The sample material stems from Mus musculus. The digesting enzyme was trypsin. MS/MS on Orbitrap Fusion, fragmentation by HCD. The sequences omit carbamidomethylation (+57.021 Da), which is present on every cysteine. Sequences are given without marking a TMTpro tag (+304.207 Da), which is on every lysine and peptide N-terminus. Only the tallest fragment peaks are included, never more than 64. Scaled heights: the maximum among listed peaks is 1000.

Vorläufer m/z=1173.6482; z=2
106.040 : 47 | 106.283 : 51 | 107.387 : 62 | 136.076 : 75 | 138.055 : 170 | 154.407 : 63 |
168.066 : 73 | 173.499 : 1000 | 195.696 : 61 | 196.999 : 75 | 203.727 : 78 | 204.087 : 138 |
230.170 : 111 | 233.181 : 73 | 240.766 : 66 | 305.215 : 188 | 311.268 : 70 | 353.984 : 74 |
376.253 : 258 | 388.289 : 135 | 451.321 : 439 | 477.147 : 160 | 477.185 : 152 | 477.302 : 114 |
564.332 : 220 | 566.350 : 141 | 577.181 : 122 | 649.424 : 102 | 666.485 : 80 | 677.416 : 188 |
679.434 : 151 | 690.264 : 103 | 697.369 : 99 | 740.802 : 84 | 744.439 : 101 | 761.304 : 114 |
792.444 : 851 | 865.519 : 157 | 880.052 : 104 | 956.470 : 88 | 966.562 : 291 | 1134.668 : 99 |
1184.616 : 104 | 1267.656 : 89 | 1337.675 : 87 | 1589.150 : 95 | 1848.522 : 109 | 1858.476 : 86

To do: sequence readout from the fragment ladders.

The precursor has m/z 1173.6482 and charge 2+, which gives a neutral mass of 2345.282 Da.

y ladder (C-terminus first), start = water + proton (19.018):
y1 451.321: +432.303 = K(+304.21)
y2 566.350: +115.029 = D
y3 679.434: +113.084 = L/I
y4 865.519: +186.085 = W
y5 966.562: +101.043 = T
Mass difference, last y ion to MH+: 1379.73 = an open gap

Start at 1.007 (a proton) and follow the b series from the N-terminus:
b1 376.253: +375.246 = A with the terminal +304.21
b2 477.302: +101.049 = T
b3 564.332: +87.030 = S
b4 677.416: +113.084 = L/I
b5 792.444: +115.028 = D
b(n) 1267.656: +475.212 = an open gap

Between the cleavages of b 1267.656 and y 966.562, by the precursor mass: 113.08 = L/I

Reading, N- to C-terminus: ATSLD<gap 475.212>LTWLDK (unresolved stretches are given as masses). Read L as L or I.

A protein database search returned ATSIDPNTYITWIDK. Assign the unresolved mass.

475.212 = PNTY (calculated 475.207)
The whole peptide comes to 2345.276 Da, against 2345.282 measured.

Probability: 99%
Peaks accounted for:
136.08,Y immonium
305.22,tag ion
376.25,b1
451.32,y1
477.30,b2
564.33,b3
566.35,y2
649.42,a4
677.42,b4
679.43,y3
792.44,b5
865.52,y4
966.56,y5
1267.66,b9